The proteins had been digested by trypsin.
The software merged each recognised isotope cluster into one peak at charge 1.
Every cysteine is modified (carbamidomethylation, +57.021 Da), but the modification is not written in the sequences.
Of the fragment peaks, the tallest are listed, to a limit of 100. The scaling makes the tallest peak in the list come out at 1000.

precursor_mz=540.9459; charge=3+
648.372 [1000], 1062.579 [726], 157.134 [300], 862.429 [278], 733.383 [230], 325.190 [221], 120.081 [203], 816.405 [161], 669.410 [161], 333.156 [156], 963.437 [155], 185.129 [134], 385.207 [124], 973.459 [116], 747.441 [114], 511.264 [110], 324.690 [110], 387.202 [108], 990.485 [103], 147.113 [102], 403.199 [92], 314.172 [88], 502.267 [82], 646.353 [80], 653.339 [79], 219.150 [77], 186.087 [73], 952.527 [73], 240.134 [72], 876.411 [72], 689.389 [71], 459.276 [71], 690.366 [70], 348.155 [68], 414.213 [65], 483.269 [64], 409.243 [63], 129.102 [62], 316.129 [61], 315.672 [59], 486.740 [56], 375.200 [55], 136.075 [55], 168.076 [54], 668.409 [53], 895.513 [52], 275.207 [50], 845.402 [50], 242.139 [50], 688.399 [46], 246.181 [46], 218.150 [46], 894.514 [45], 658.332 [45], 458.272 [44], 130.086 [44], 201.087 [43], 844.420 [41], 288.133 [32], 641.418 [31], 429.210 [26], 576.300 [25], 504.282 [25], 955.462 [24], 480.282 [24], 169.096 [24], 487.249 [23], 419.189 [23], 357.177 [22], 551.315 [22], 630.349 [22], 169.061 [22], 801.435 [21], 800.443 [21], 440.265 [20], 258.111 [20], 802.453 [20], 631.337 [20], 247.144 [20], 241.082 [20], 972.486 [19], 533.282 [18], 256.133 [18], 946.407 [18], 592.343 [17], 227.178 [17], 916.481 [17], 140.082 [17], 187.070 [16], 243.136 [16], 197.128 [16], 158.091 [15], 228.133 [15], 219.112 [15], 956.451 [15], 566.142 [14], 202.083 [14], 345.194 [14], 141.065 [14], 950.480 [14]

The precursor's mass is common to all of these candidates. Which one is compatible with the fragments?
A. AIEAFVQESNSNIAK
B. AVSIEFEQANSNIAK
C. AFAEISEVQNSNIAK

Candidate A.

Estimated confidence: almost certain, 99%
Labelled peaks: 147.11: y1; 218.15: y2; 646.35: y6; 733.38: y7; 862.43: y8; 990.49: y9; 185.13: b2; 314.17: b3; 385.21: b4; 631.34: b6; 129.10: y1-H2O; 130.09: y1-NH3; 844.42: y8-H2O; 845.40: y8-NH3; 972.49: y9-H2O; 973.46: y9-NH3; 486.74: y9-H2O^2; 157.13: a2; 348.16: int(EAF); 357.18: int(VQE); 375.20: int(FVQ); 429.21: int(NSNI); 120.08: imm F